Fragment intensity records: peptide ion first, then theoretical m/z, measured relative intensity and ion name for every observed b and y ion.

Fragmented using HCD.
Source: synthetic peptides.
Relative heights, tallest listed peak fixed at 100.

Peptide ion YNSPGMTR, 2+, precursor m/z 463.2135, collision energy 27
175.12   5 [y1] | 276.17   5 [y2] | 278.11   59 [b2] | 281.14   20 [y5++] | 324.66   10 [y6++] |
365.15   19 [b3] | 407.21   5 [y3] | 464.23   24 [y4] | 561.28   100 [y5] | 648.31   97 [y6] |
762.36   27 [y7]

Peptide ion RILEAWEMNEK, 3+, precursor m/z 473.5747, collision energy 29
147.11   42 [y1] | 270.19   8 [b2] | 276.16   7 [y2] | 383.28   21 [b3] | 390.20   16 [y3] |
418.68   6 [y6++] | 512.32   66 [b4] | 521.24   41 [y4] | 583.36   100 [b5] | 650.28   75 [y5] |
769.44   25 [b6] | 836.36   19 [y6] | 898.48   5 [b7] | 907.40   5 [y7]

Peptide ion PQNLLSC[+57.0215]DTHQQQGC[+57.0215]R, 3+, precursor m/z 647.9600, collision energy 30
175.12   5 [y1] | 226.12   28 [b2] | 340.16   12 [b3] | 392.17   6 [y3] | 453.25   8 [b4] |
457.21   5 [y7++] | 507.73   14 [y8++] | 520.23   5 [y4] | 565.24   3 [y9++] | 583.77   3 [b10++] |
645.26   6 [y10++] | 648.29   100 [y5] | 688.78   27 [y11++] | 745.32   26 [y12++] | 776.35   13 [y6] |
801.86   13 [y13++] | 858.88   31 [y14++] | 913.41   6 [y7] | 922.91   7 [y15++] | 1014.45   4 [y8] |
1129.48   2 [y9] | 1376.54   4 [y11]